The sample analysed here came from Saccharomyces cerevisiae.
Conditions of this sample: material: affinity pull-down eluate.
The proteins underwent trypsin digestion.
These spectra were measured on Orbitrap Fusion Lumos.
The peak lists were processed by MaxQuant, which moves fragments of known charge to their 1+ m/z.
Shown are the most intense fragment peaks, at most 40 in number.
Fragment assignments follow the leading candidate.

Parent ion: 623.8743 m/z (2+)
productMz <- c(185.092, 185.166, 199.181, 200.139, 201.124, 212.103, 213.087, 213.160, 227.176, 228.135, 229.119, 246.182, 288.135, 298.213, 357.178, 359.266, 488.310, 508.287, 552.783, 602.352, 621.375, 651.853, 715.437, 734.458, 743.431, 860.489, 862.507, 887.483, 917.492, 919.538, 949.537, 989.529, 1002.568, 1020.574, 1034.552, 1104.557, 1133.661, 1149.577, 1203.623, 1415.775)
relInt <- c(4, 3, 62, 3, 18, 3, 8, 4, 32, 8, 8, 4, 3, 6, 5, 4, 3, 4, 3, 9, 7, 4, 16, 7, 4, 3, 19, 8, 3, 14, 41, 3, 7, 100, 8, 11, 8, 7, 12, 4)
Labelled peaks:
m/z 246.182: y2 +VK
m/z 359.266: y3 +L
m/z 488.310: y4 +E
m/z 602.352: y5 +N
m/z 715.437: y6 +L
m/z 862.507: y7 +F
m/z 949.537: y8 +S
m/z 1020.574: y9 +A
m/z 1133.661: y10 +L
m/z 227.176: b2 +LL
m/z 298.213: b3 +A
m/z 1002.568: y9-H2O
m/z 199.181: a2
m/z 185.166: int(LV-CO)
m/z 200.139: int(LN-CO)
m/z 213.160: int(LV)
m/z 228.135: int(LN)
m/z 357.178: int(LNE)
Top hit: LLASFLNELVK
Est. probability: 99%
Alternatives: nothing close
PTMs: none; Molecular formula: C59H99N13O16; Precursor error: +0.6 ppm; Explained intensity: 69%; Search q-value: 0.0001; From protein: Conserved oligomeric Golgi complex subunit 4 (COG4, Q06096); Protein positions: 500-510; Species: Saccharomyces cerevisiae